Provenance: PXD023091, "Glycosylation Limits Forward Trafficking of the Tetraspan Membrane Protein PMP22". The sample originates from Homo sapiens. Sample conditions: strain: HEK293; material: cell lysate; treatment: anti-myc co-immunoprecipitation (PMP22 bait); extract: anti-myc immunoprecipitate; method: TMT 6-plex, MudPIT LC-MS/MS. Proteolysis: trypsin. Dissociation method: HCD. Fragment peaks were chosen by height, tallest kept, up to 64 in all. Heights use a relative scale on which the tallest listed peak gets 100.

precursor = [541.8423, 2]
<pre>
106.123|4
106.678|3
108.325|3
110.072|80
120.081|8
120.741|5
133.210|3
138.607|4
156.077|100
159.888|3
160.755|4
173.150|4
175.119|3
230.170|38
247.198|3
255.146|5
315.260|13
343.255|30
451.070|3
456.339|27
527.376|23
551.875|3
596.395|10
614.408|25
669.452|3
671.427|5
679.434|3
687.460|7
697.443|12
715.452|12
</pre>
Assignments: 156.077 y1 | 255.146 y2 | 343.255 b1 | 456.339 b2 | 527.376 b3 | 614.408 b4 | 715.452 b5 | 596.395 b4-H2O | 697.443 b5-H2O | 315.260 a1 | 687.460 a5 | 110.072 imm H | 230.170 cleaved tag
Possible peptides: {"[+229.1629]-LLASTLVH": 0.99}
PTMs: a TMT 6/10/11-plex tag on the N-terminus
Elemental formula: C47[13C]4H88N11[15N]O13
Theoretical neutral mass: 1081.6698 Da
Explained intensity: 86%
Backbone bonds with an ion: 7 of 7
Source protein: Bcl-2-associated transcription factor 1 (BCLAF1, Q9NYF8)
Organism: Homo sapiens
Neutral mass: 1081.670 Da
Cleavage: one end was not made by the enzyme
Residues the ladder does not order: none